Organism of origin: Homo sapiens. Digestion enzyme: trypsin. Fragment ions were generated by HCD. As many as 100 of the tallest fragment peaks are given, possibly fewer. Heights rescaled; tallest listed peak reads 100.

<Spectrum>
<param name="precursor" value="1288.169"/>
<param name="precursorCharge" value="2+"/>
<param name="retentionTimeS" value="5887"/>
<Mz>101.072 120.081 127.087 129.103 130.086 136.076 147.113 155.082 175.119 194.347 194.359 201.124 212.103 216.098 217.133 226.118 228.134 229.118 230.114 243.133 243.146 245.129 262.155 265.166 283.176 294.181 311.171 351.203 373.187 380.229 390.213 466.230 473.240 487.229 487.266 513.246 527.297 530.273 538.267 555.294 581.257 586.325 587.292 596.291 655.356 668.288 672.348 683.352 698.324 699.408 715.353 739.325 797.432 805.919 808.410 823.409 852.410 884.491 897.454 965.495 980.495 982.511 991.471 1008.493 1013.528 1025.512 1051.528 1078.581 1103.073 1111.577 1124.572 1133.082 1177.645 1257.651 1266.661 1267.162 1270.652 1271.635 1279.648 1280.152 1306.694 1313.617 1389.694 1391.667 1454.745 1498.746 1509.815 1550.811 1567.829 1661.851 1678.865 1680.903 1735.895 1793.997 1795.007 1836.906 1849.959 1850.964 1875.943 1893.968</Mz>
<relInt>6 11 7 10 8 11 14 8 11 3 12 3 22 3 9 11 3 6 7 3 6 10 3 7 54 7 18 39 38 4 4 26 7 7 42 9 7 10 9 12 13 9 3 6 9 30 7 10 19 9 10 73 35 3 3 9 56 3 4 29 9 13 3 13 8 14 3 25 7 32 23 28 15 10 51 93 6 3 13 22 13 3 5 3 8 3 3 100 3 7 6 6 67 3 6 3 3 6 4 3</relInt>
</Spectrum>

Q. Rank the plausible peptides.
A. GPGVPFQR(+0.98)GQPFEVLIIASDDGFK
Conf.: 99%

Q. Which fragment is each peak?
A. 1550.81 y(14) | 739.33 y(7) | 1735.90 y(16) | 852.41 y(8) | 283.18 a(4) | 351.20 y(3) | 373.19 int PFQ | 668.29 y(6) | 965.50 y(9) | 1133.08 y(20)++ | 466.23 y(4) | 1078.58 y(10) | 1124.57 y(20)-NH3++ | 212.10 b(3) | 1280.15 p-NH3++ iso1 | 311.17 b(4) | 1177.65 y(11) | 147.11 y(1) | 1025.51 b(10) | 581.26 y(5) | 1008.49 b(10)-NH3 | 1279.65 p-NH3++ | 1306.69 y(12) | 555.29 b(6) | 120.08 imm(F) | 226.12 int QP | 245.13 int PF | 715.35 int PFQR(+0.98)GQ | 530.27 int PFQR(+0.98) | 129.10 y(1)-H2O | 683.35 b(7) | 823.41 b(8)-NH3 | 699.41 int PFEVLI | 586.33 int PFEVL | 217.13 int PF-CO | 655.36 a(7) | 130.09 y(1)-NH3 | 155.08 b(2) | 527.30 a(6) | 294.18 y(2) | 473.24 int PFEV | 127.09 a(2) | 1661.85 y(15)-NH3 | 1678.87 y(15) | 101.07 imm(Q) | 229.12 int EV | 897.45 b(9) | 1875.94 y(17)-NH3 | 390.21 b(5)-H2O | 587.29 int PFQR(+0.98)G | 805.92 b(15)++ | 201.12 int EV-CO

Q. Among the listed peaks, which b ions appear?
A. b2, b3, b4, b6, b7, b9, b10 and b15.

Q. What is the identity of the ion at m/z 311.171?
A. The peak at m/z 311.171 is b(4): the first 4 residues (GPGV), charge 1+.

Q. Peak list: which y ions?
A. y1, y2, y3, y4, y5, y6, y7, y8, y9, y10, y11, y12, y14, y15, y16 and y20.

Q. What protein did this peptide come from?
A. Galectin-7 (LGALS7, P47929), residues 76 to 99.